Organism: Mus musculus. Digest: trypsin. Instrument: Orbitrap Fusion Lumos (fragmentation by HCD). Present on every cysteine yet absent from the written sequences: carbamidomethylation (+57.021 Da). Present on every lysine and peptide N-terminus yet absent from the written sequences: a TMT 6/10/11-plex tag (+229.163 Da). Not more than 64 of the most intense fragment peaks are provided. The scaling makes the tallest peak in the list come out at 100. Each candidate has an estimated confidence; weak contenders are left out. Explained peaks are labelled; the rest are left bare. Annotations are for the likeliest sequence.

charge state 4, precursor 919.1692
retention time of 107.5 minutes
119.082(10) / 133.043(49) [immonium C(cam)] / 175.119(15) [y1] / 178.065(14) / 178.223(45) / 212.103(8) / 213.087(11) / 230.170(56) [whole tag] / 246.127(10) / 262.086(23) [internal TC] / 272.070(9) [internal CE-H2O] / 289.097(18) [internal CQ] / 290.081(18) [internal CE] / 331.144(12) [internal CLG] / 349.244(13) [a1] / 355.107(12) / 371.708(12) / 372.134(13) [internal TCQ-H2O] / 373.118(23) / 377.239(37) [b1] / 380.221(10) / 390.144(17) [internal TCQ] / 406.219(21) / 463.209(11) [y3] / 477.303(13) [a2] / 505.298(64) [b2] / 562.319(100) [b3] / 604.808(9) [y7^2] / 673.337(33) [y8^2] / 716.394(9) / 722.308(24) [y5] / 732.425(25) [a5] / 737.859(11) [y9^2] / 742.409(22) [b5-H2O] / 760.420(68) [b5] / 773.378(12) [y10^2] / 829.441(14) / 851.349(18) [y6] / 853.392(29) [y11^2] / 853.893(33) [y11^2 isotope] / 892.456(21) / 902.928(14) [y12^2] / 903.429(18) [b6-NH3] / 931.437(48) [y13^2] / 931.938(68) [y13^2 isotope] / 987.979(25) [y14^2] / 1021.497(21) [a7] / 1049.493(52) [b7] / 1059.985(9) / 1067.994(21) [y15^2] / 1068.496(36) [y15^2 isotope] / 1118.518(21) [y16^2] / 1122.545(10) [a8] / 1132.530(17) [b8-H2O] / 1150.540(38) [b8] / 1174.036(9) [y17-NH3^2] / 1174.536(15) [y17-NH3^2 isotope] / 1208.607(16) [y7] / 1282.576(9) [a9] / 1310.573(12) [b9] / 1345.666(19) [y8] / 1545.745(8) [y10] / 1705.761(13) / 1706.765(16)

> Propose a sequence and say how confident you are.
{"FQGPTCETCQTCLGVCAEHKECVQCR": "confident"}

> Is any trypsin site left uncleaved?
1 left uncut: after K20.